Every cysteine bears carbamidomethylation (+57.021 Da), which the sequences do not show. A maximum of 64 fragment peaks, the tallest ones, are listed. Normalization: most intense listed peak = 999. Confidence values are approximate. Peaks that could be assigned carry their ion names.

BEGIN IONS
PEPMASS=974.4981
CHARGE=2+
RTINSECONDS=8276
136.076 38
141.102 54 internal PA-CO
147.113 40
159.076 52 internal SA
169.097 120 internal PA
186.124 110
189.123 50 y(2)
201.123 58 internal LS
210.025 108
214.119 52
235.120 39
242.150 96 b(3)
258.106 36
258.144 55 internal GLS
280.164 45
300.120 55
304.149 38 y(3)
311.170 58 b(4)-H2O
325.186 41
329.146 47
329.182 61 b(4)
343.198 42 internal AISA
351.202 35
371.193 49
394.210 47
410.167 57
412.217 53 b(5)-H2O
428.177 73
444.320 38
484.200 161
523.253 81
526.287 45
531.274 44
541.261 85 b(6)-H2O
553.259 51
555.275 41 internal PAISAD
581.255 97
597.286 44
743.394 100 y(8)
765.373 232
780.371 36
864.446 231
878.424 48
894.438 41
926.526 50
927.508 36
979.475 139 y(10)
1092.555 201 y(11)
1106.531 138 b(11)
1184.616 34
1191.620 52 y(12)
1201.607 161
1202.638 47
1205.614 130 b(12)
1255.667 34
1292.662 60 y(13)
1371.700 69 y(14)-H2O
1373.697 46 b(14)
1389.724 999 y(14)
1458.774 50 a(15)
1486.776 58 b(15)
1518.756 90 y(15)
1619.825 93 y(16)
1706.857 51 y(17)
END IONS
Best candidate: AGLSTEPTVLDVPAISADGI with a sodium ion in place of a proton (+21.982 Da) (unlocalised) (confidence 90%)
Precursor neutral mass: 1946.982 Da

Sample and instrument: The study covers Leishmania tarentolae and Trypanosoma cruzi cruzi. The sample was digested using trypsin. The spectra were recorded on Q Exactive.